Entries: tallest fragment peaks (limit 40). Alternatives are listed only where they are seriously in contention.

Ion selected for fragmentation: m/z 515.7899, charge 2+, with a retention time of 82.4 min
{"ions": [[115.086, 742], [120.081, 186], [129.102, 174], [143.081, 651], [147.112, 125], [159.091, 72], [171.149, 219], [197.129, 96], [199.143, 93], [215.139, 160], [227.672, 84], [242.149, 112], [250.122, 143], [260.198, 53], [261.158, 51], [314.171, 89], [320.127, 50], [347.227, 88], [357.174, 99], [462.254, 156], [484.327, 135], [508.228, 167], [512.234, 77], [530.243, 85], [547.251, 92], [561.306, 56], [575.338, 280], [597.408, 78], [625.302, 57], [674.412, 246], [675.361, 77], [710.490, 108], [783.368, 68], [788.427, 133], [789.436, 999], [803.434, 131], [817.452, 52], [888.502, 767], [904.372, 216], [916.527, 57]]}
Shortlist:
* [Carbamyl]-VVDVLDSIK (confidence 0.85)
Calculated monoisotopic mass: 1029.5706 Da
Matched intensity: 63%
Protein: Carbonic anhydrase 2 (CA2, P00918)
Residues: 159-167
Peak identities: [(115.086, "a(1)"), (129.102, "y(1)-18"), (143.081, "b(1)"), (147.112, "y(1)"), (242.149, "b(2)"), (260.198, "y(2)"), (314.171, "int. VDV"), (347.227, "y(3)"), (357.174, "b(3)"), (462.254, "y(4)"), (575.338, "y(5)"), (674.412, "y(6)"), (789.436, "y(7)"), (888.502, "y(8)")]

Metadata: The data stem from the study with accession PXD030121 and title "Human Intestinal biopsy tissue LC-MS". Sampled organism(s): Homo sapiens. Recorded for this sample: material: colon biopsy tissue; clinical group: severe ulcerative colitis; treatment: none (no infliximab history). Digestion was done with trypsin. Peptides were fragmented with HCD and the spectra were recorded on Orbitrap Exploris 480.